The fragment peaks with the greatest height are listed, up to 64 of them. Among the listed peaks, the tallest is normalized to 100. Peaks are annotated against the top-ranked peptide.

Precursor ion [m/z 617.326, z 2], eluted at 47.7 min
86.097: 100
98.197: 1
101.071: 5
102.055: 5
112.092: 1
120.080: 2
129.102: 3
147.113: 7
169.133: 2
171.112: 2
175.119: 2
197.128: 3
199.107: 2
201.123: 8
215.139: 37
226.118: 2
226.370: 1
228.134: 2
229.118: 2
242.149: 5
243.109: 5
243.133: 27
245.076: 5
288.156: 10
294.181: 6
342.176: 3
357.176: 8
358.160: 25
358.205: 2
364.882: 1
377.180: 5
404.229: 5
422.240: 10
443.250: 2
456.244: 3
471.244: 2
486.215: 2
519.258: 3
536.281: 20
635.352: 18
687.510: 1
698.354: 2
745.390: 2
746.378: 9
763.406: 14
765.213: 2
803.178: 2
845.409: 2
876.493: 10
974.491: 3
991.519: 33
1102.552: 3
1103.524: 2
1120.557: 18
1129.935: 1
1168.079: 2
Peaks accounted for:
- 147.113: y1
- 294.181: y2
- 422.240: y3
- 536.281: y4
- 635.352: y5
- 763.406: y6
- 876.493: y7
- 991.519: y8
- 1120.557: y9
- 243.133: b2
- 358.160: b3
- 471.244: b4
- 129.102: y1-H2O
- 404.229: y3-H2O
- 519.258: y4-NH3
- 746.378: y6-NH3
- 974.491: y8-NH3
- 1102.552: y9-H2O
- 1103.524: y9-NH3
- 215.139: a2
- 443.250: a4
- 201.123: internal DL-CO
- 228.134: internal QV
- 229.118: internal DL
- 242.149: internal LQ
- 243.109: internal NQ
- 245.076: internal ED
- 342.176: internal QVN
- 357.176: internal DLQ
- 456.244: internal DLQV
- 486.215: internal EDLQ
- 86.097: imm L/I
- 101.071: imm Q
- 102.055: imm E
- 120.080: imm F
Ranking:
  IEDLQVNQFK | 0.99
Intensity explained: 90% | Protein's organism: Homo sapiens | Order not fixed by the main ion series: none

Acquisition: Sample organism: Homo sapiens. The sample: strain: HCA2-hTert; material: primary fibroblasts; genotype: wild type; treatment: heavy SILAC labeling (13C6 Arg, 13C6 Lys); time: 4 days of labeling; medium: SILAC MEM with 15% dialyzed FBS; setting: confluent quiescent culture; fraction: 3. Fragmentation technique: HCD.